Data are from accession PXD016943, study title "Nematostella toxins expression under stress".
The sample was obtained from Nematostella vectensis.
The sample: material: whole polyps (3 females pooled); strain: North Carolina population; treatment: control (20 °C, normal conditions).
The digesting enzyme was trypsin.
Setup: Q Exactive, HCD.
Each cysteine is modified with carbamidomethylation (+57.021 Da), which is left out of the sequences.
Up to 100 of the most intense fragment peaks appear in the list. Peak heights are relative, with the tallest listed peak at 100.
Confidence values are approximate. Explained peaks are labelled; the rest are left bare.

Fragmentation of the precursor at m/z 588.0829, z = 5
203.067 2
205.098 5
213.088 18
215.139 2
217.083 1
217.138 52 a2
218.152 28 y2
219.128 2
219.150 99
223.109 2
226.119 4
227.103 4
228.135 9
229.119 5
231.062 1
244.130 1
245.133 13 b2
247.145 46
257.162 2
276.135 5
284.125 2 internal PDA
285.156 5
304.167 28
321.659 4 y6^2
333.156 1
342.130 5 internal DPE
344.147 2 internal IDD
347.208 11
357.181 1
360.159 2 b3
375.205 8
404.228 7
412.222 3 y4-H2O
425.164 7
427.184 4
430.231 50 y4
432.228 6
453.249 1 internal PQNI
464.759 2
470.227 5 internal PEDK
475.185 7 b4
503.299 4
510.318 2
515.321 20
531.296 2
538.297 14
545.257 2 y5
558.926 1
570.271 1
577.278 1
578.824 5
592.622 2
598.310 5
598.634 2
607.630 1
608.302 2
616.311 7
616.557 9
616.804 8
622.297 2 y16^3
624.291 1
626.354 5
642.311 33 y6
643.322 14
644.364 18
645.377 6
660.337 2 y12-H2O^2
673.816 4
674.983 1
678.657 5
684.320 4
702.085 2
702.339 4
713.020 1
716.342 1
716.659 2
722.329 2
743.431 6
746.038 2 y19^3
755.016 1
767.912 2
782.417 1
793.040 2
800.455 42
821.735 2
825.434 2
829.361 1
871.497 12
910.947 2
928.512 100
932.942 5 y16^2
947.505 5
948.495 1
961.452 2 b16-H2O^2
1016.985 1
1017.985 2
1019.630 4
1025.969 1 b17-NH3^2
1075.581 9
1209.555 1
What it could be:
* MIDDPEDKKPEDWDKPQNIPDPDAK	very likely
PTMs: none
Calculated monoisotopic mass: 2935.3546 Da
Mass error: +8.0 ppm
Source protein: Calreticulin (NEMVEDRAFT_v1g61368, A7RK57)
Position in protein: 195-219
Precursor neutral mass: 2935.378 Da